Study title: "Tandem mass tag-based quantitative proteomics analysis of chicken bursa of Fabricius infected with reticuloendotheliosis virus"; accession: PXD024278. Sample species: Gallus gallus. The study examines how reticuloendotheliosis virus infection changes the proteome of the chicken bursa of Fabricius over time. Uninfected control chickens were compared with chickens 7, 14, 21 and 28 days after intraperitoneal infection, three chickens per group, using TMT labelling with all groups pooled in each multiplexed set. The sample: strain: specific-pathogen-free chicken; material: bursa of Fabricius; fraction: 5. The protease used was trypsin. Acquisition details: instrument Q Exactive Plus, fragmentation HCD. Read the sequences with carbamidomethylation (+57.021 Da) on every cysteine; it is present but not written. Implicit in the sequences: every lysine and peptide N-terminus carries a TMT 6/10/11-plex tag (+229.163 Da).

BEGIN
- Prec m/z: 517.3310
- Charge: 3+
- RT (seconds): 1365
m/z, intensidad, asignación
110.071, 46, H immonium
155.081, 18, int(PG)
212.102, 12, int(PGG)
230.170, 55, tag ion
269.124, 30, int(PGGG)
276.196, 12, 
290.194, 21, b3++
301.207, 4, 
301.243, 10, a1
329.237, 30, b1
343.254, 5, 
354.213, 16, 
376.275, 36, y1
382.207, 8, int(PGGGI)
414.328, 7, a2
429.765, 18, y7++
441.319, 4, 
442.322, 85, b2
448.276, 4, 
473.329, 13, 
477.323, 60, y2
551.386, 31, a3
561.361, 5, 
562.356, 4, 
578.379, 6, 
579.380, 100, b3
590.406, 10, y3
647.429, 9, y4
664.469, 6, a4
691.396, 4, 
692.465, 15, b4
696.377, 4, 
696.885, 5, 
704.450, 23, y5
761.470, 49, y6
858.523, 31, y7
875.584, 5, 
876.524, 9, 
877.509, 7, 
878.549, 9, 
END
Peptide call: VLHIPGGGITK (0.99)
Share of listed intensity explained: 86% | Bond coverage: 10 of 10 | Protein: Proteasome assembly chaperone 2 (PSMG2, A0A8V0X9V0) | Organism: Gallus gallus | Neutral mass: 1548.971 Da | Residues whose order the peaks leave open: none